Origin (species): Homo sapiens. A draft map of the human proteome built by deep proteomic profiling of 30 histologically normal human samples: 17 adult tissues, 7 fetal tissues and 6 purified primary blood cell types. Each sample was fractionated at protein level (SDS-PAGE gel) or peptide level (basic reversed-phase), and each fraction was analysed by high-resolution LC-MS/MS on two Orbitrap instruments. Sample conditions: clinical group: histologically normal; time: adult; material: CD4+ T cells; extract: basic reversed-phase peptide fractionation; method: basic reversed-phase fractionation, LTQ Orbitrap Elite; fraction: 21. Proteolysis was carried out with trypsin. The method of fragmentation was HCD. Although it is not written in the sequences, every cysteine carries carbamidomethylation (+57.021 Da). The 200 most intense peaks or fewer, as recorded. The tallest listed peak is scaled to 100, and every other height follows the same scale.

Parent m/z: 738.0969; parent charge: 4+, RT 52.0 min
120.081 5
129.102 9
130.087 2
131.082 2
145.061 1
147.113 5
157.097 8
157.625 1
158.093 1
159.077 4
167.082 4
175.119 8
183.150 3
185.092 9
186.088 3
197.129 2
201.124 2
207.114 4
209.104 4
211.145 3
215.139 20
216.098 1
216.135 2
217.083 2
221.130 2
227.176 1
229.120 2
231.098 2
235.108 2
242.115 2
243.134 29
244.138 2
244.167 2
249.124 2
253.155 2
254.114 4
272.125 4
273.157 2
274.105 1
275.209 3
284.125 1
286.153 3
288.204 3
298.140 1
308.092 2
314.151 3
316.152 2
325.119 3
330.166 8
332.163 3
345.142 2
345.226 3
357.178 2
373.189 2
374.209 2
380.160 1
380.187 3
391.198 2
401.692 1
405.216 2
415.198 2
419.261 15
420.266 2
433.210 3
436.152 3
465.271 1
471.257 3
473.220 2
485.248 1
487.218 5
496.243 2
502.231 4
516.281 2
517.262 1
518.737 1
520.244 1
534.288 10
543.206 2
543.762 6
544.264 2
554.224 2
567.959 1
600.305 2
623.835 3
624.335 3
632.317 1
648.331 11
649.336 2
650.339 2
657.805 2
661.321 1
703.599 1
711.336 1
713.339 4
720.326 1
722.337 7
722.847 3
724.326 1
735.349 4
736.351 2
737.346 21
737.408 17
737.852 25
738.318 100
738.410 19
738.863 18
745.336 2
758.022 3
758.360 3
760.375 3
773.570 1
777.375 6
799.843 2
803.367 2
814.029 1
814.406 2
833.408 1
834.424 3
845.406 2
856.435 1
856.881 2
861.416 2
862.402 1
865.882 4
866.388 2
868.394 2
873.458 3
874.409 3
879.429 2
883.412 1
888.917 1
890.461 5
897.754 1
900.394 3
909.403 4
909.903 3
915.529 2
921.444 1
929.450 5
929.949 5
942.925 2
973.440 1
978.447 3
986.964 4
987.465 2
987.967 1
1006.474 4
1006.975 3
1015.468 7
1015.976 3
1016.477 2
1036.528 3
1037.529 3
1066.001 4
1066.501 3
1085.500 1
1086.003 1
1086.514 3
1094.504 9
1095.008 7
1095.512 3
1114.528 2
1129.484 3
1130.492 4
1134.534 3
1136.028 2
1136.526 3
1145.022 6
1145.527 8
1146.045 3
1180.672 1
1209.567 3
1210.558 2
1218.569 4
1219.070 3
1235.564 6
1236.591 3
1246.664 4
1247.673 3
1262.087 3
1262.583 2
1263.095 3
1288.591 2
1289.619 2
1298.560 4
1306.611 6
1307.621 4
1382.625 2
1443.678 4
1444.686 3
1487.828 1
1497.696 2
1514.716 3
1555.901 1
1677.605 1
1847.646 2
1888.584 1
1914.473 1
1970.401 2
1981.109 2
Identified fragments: 120.081 [immonium F] | 129.102 [y1-H2O] | 130.087 [y1-NH3] | 131.082 [internal TG-CO] | 145.061 [internal GS] | 147.113 [y1] | 157.097 [internal SP-CO] | 159.077 [internal TG] | 167.082 [internal SP-H2O] | 185.092 [internal SP] | 201.124 [internal DL-CO] | 207.114 [internal SF-CO] | 209.104 [internal AH] | 215.139 [a2] | 216.098 [internal GTG] | 216.135 [internal SK] | 217.083 [internal ES] | 221.130 [internal FT-CO] | 229.120 [internal DL] | 231.098 [internal TE] | 235.108 [internal SF] | 243.134 [b2] | 244.138 [b2 isotope] | 249.124 [internal FT] | 254.114 [internal SPS-H2O] | 272.125 [internal SPS] | 273.157 [internal GSK] | 274.105 [internal TGD] | 275.209 [y2] | 314.151 [internal PSF-H2O] | 316.152 [y6-NH3²⁺] | 330.166 [b3] | 332.163 [internal PSF] | 357.178 [internal LEN] | 380.187 [y7-H2O²⁺] | 419.261 [y4] | 420.266 [y4 isotope] | 433.210 [internal PSFT] | 496.243 [b5-H2O] | 516.281 [y5-H2O] | 517.262 [y5-NH3] | 534.288 [y5] | 648.331 [y6] | 649.336 [y6 isotope] | 650.339 [y6 2nd isotope] | 661.321 [b6] | 713.339 [y13-H2O²⁺] | 722.337 [y13²⁺] | 777.375 [y7] | 814.406 [y15²⁺] | 890.461 [y8] | 929.450 [y17²⁺] | 929.949 [y17²⁺ isotope] | 978.447 [y18-NH3²⁺] | 986.964 [y18²⁺] | 987.465 [y18²⁺ isotope] | 987.967 [y18²⁺ 2nd isotope] | 1006.474 [y19-H2O²⁺] | 1006.975 [y19-H2O²⁺ isotope] | 1015.468 [y19²⁺] | 1015.976 [y19²⁺ isotope] | 1016.477 [y19²⁺ 2nd isotope] | 1066.001 [y20²⁺] | 1066.501 [y20²⁺ isotope] | 1085.500 [y21-H2O²⁺] | 1086.003 [y21-H2O²⁺ isotope] | 1086.514 [y21-H2O²⁺ 2nd isotope] | 1094.504 [y21²⁺] | 1095.008 [y21²⁺ isotope] | 1095.512 [y21²⁺ 2nd isotope] | 1134.534 [y10] | 1136.028 [y22-H2O²⁺] | 1136.526 [y22-NH3²⁺] | 1145.022 [y22²⁺] | 1145.527 [y22²⁺ isotope] | 1209.567 [y23-H2O²⁺] | 1218.569 [y23²⁺] | 1219.070 [y23²⁺ isotope] | 1235.564 [y11] | 1262.087 [y24²⁺] | 1262.583 [y24²⁺ isotope] | 1263.095 [y24²⁺ 2nd isotope] | 1288.591 [y12-H2O] | 1306.611 [y12] | 1307.621 [y12 isotope] | 1443.678 [y13] | 1444.686 [y13 isotope] | 1497.696 [y14-NH3] | 1514.716 [y14]
Likeliest peptide: LESPSFTGTGDTEIAHATEDLENN[Deamidated]GSKK
Match confidence: almost certain, 98%
Precursor error: +2.1 ppm | Bond coverage: 23 of 27 | Organism: Homo sapiens | Measured neutral mass: 2948.358 Da | Residues whose order the peaks leave open: L1-E2, T12-E13, E19-D20, G25-S26